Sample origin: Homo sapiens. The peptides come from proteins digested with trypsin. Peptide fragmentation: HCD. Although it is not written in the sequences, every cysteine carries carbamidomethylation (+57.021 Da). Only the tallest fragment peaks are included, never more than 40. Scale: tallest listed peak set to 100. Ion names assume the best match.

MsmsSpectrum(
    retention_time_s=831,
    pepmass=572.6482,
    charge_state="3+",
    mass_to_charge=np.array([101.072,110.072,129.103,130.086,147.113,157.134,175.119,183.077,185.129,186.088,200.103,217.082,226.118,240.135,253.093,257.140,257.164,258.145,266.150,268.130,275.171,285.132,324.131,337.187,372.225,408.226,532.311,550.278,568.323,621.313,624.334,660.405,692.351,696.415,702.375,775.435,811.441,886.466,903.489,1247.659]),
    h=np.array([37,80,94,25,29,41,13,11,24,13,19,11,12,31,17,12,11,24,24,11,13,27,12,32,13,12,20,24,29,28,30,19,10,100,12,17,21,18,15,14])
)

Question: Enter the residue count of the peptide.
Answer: 17 residues in total.

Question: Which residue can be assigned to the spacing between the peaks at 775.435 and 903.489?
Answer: With a residue mass of 128.059, glutamine (Q) matches the gap of 128.054.

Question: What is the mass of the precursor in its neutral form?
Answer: 1714.923 Da, i.e. (m/z − 1.00728) × 3.

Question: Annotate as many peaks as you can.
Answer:
* 147.113 = y1 +K
* 275.171 = y2 +Q
* 532.311 = y5 +GSI
* 660.405 = y6 +K
* 775.435 = y7 +D
* 903.489 = y8 +Q
* 1247.659 = y12
* 624.334 = y12 2+
* 702.375 = y14 2+ +GV
* 185.129 = b2 +IA
* 129.103 = y1-H2O
* 130.086 = y1-NH3
* 258.145 = y2-NH3
* 886.466 = y8-NH3
* 157.134 = a2
* 101.072 = imm(Q)

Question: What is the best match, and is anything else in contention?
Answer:
#1 IAQGVSGSIQDKGSIQK (secure)